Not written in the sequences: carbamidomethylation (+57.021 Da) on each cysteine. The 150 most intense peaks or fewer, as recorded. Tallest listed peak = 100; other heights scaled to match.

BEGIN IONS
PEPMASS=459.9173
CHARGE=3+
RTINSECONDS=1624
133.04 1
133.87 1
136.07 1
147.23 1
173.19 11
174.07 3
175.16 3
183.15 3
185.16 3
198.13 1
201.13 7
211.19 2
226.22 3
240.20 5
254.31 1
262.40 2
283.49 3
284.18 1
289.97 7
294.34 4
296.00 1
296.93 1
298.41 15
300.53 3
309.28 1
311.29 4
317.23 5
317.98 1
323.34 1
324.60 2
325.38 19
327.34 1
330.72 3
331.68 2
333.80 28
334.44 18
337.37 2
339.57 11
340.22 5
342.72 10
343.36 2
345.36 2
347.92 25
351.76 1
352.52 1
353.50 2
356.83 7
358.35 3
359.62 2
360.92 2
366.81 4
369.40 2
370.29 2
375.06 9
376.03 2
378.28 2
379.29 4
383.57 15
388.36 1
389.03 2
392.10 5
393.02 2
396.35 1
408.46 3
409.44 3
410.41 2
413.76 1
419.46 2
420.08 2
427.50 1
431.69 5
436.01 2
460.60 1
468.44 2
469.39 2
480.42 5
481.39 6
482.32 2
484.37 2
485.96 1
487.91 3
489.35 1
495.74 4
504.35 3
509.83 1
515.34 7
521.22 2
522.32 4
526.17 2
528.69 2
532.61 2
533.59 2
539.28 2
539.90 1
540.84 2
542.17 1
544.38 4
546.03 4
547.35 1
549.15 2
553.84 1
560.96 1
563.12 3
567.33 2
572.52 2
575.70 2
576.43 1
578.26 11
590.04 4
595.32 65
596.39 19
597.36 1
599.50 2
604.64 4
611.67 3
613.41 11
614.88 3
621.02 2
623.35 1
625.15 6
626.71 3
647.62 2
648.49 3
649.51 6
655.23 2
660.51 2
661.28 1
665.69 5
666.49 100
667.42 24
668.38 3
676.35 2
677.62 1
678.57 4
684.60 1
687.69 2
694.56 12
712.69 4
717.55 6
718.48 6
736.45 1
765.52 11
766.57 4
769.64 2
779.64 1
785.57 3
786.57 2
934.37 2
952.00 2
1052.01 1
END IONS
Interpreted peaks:
| m/z | ion |
|---|---|
| 409.44 | y(3) +VYK |
| 480.42 | y(4) +A |
| 595.32 | y(5) +N[+0.9840] |
| 666.49 | y(6) +A |
| 333.80 | y(6)²⁺ |
| 765.52 | y(7) +V |
| 504.35 | y(9)²⁺ +NQ |
| 613.41 | b(5) |
| 578.26 | y(5)-NH3 |
| 694.56 | b(6)-H2O |
| 347.92 | b(6)-H2O²⁺ |
| 298.41 | y(5)²⁺ or b(5)-H2O²⁺ |
| 383.57 | y(7)²⁺ or b(7)-H2O²⁺ |
| 667.42 | y(6) isotope |
| 766.57 | y(7) isotope |
Putative peptide: EKLNQVAN[+0.9840]AVYK (possible, 60%)
Precursor neutral mass: 1376.730 Da

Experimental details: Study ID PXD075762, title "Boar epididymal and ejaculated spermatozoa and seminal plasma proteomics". The material is from Sus scrofa domesticus. Sample conditions: strain: Pietrain; material: epididymal spermatozoa; health: mature fertile; fraction: gel band 16; extract: SDS extraction, SDS-PAGE in-gel tryptic digest. Digestion protease: trypsin. Precursors were fragmented using CID; instrument: LTQ Orbitrap Velos. The fragment scans are low resolution (about ±0.5 m/z).